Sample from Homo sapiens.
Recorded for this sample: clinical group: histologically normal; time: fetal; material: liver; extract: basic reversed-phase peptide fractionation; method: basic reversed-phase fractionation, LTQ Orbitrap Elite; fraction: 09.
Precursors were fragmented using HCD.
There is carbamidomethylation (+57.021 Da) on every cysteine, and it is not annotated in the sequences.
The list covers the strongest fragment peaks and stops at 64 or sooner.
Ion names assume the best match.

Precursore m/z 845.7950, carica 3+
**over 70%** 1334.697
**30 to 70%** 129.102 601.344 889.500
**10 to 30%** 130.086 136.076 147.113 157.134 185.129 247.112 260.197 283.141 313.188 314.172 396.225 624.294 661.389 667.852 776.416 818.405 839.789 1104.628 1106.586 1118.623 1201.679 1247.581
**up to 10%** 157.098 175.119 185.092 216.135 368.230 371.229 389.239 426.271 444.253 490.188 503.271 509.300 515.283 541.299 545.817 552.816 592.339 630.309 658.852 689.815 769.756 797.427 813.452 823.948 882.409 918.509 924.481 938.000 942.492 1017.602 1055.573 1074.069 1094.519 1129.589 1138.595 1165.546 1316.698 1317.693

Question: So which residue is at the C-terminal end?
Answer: Lysine, symbol K.

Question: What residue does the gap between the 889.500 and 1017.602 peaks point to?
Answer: The difference is 128.102, which corresponds to lysine (K), residue mass 128.095.

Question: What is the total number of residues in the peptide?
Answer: It contains 22 residues.

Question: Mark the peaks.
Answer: y1 = 147.113, y2 = 260.197, y3 = 389.239, y6 = 661.389, y7 = 776.416, y8 = 889.500, y9 = 1017.602, y9++ = 509.300, y10 = 1104.628, y10++ = 552.816, y11 = 1201.679, y11++ = 601.344, y12 = 1316.698, y12++ = 658.852, y20+++ = 769.756, b7 = 918.509, b8++ = 503.271, b9 = 1118.623, b11 = 1334.697, b11++ = 667.852, b14++ = 823.948, b16++ = 938.000, b19++ = 1074.069, b20++ = 1138.595, y1-H2O = 129.102, y1-NH3 = 130.086, y3-H2O = 371.229, y11-H2O++ = 592.339, b20-H2O++ = 1129.589, parent-H2O+++ = 839.789, int. PS-CO = 157.098, int. PS = 185.092, int. SK = 216.135, int. PSK = 313.188, int. PSKL = 426.271, int. PSKLD = 541.299, immonium Y = 136.076, y12 13C = 1317.693

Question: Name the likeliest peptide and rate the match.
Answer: LDKIRYESLTDPSKLDSGKELK - very high